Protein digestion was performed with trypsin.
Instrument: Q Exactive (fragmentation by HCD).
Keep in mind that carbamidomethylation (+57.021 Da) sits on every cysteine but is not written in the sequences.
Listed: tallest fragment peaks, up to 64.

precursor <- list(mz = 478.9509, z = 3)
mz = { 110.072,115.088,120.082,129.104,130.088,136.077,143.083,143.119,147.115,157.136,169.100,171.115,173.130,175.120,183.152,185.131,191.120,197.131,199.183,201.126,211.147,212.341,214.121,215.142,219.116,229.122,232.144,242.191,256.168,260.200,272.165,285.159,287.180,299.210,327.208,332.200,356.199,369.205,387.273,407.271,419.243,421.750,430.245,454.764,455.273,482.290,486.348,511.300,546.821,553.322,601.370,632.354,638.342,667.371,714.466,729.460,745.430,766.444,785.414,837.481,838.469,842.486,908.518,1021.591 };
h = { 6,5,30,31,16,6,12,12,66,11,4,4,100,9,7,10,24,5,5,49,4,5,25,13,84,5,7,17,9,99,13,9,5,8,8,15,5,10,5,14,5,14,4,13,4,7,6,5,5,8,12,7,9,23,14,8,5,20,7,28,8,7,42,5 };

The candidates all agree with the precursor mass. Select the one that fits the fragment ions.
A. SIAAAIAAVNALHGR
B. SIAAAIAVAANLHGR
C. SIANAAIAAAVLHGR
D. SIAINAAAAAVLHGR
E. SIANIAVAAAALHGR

SIAAAIAAVNALHGR, candidate A. Matched ions (b and y): 16 for A, 14 for B, 6 for C, 6 for D and 8 for E.

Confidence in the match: confident, 99%
Assigned peaks:
mz,ion
110.07,H immonium
173.13,a2
175.12,y1
201.13,b2
214.12,int(AAA)
232.14,y2
256.17,int(IAA)
272.17,b3
285.16,int(AVN)
327.21,int(IAAA)
356.20,int(AAVN)
369.21,y3
419.24,y8²⁺
454.76,y9²⁺
482.29,y4
511.30,y10²⁺
546.82,y11²⁺
553.32,y5
667.37,y6
766.44,y7
837.48,y8
908.52,y9
1021.59,y10